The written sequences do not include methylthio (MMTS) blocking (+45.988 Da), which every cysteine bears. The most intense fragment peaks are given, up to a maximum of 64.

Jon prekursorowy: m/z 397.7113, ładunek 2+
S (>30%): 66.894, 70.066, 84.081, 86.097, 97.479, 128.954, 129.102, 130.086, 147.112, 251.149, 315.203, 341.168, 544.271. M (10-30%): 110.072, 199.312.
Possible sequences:
  LHDNPAK | very high
Modified residues: none | Elemental formula: C34H55N11O11 | Monoisotopic mass: 793.4083 Da | Mass error: -0.3 ppm | Intensity explained: 80% | Cleavages seen: 4 of 6 | Source protein: Multifunctional protein URA2 (URA2, P07259) | Protein's organism: Saccharomyces cerevisiae | Neutral mass: 793.408 Da
Peak assignments:
mz,ion
70.066,immonium P
84.081,immonium K-NH3
86.097,immonium L/I
110.072,immonium H
129.102,y1-H2O
130.086,y1-NH3
147.112,y1
251.149,b2
315.203,y3
341.168,y6++
544.271,y5

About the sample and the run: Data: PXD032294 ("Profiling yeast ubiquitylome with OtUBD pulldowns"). The sample was sourced from Saccharomyces cerevisiae. Conditions of this sample: material: whole cell lysate, affinity pulldown eluate; medium: YPD; time: mid-exponential phase. The peptides come from proteins digested with trypsin. Which instrument? Q Exactive.